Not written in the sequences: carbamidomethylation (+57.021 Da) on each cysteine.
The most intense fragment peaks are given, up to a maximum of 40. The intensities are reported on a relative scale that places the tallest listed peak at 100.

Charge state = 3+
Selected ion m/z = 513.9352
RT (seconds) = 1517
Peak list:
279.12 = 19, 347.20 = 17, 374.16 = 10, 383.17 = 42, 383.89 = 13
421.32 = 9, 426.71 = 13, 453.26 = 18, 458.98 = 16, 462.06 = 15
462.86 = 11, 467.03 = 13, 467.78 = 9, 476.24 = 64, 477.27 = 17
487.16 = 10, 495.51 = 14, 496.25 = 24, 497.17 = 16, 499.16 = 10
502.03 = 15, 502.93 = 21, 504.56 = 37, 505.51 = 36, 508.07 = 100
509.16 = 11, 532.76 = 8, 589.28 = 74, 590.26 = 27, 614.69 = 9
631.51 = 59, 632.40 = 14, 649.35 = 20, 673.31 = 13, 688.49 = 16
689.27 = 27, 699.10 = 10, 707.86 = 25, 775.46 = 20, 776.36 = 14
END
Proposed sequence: YDKKDDSVLEVTK
Estimated confidence: 99%
Error: +0.6 ppm | Intensity explained: 52% | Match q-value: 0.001
Ions assigned:
279.12,b2
347.20,y3
383.17,b6^2
426.71,b7^2
476.24,y4
477.27,y4 M+1
508.07,precursor-18^3
532.76,b9^2
589.28,y5
590.26,y5 M+1
631.51,y11^2
688.49,y6 or b12-18^2
775.46,y7

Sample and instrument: Peptides were produced with trypsin as the protease. Fragment ions were generated by CID. Expect fragment mass errors of up to 0.5 m/z.